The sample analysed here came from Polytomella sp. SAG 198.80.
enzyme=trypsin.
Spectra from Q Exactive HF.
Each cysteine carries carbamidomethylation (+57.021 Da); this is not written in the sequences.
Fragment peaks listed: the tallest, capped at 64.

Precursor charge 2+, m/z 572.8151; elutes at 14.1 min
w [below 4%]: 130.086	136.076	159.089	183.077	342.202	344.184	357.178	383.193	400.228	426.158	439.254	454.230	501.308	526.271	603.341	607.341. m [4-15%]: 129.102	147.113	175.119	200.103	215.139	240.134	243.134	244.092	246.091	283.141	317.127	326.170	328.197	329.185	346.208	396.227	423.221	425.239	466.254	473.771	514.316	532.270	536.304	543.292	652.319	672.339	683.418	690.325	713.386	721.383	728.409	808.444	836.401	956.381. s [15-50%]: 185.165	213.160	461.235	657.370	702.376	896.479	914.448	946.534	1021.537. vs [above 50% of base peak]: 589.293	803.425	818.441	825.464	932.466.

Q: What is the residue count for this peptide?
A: The peptide is 11 residues long.

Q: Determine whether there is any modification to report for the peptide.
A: No, nothing to report.

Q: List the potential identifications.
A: VLETLGADQAK - secure, 99%

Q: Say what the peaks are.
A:
147.113	y1
346.208	y3
461.235	y4
532.270	y5
589.293	y6
702.376	y7
803.425	y8
932.466	y9
213.160	b2
342.202	b3
129.102	y1-H2O
130.086	y1-NH3
328.197	y3-H2O
329.185	y3-NH3
425.239	b4-H2O
185.165	a2
200.103	internal-QA
215.139	internal-TL
243.134	internal-LE
244.092	internal-DQ
326.170	internal-LET-H2O
344.184	internal-LET
357.178	internal-LGAD

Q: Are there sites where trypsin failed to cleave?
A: Missed cleavages: none.